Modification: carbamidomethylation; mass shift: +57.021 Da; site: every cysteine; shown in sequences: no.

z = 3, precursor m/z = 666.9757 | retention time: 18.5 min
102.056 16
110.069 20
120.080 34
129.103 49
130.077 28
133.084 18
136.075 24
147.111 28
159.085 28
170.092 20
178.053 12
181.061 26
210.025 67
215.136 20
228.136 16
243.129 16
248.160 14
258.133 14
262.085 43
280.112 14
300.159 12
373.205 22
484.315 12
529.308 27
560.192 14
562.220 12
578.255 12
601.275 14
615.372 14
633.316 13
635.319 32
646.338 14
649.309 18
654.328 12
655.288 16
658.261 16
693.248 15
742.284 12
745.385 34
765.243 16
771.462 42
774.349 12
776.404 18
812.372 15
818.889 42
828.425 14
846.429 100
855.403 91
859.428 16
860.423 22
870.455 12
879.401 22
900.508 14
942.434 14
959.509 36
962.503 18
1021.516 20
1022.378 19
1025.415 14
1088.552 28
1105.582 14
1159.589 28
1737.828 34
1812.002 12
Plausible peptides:
1. NM[Oxidation]TTNDFAEITTDRPEK 99%
Modified residues: oxidation on M2
Formula: C82H131N23O33S
Error: +2.6 ppm
Source protein: Large ribosomal subunit protein uL2 (rplB, Q6HPQ5)
Protein positions: 15-31
Residues whose order the peaks leave open: N1-M2, T4-D6, T12-D13, P15-E16
Annotation: 120.080 imm(F), 129.103 y1-H2O, 147.111 y1, 262.085 b2, 373.205 y3, 529.308 y4, 693.248 b6, 745.385 y6, 818.889 y14++, 828.425 y7-H2O, 846.429 y7, 959.509 y8, 1022.378 b9-H2O, 1088.552 y9, 1159.589 y10, 1737.828 y15

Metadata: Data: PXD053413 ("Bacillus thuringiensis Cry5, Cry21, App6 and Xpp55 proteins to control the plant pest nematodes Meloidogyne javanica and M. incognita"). In terms of species, the sample is from Bacillus thuringiensis. Cleavage enzyme: trypsin. The experiment used TripleTOF 6600 as its mass spectrometer.